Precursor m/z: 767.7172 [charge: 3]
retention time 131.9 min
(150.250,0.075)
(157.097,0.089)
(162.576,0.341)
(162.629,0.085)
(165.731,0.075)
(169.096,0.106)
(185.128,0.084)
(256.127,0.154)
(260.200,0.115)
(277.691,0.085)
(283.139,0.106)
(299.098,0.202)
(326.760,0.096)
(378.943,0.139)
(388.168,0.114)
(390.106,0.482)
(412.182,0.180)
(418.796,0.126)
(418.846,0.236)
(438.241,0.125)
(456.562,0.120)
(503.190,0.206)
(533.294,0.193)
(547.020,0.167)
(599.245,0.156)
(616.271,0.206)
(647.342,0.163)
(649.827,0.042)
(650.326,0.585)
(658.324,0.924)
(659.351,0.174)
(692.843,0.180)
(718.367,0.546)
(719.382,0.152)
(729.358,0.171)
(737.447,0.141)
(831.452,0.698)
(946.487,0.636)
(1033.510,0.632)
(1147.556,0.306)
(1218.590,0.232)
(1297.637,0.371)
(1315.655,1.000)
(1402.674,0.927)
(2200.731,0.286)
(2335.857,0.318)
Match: DNC[Carbamidomethyl]LLLAVSPANSDLANSDALK
Confidence: 0.99
Modified residues: carbamidomethylation on C3
Chemical formula: C96H161N27O36S
Monoisotopic mass: 2300.1318 Da
Precursor mass error: -0.9 ppm
Share of listed intensity explained: 67%
Precursor neutral mass: 2300.130 Da
Residues the ladder does not order: D1-C3, A7-V8, A16-N17, S18-A20, L21-K22
Labelled peaks: 1315.655 y13, 1402.674 y14, 658.324 y13(2+), 831.452 y8, 946.487 y9, 1033.510 y10, 718.367 y7, 390.106 b3, 1297.637 y13-18, 1147.556 y11, 1218.590 y12, 503.190 b4, 616.271 b5, 533.294 y5, 692.843 y14-18(2+), 729.358 b6, 599.245 b5-17, 256.127 internal SPA, 260.200 y2, 283.139 internal PAN, 169.096 internal PA, 185.128 internal LA

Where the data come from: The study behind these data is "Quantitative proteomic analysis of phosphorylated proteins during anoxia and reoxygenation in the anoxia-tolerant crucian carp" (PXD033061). The specimen is from Carassius carassius. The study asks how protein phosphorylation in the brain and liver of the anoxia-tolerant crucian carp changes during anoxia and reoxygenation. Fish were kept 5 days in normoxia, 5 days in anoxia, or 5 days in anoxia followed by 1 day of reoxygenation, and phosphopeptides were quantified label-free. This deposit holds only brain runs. Proteolysis was carried out with trypsin. Instrument of acquisition: Q Exactive.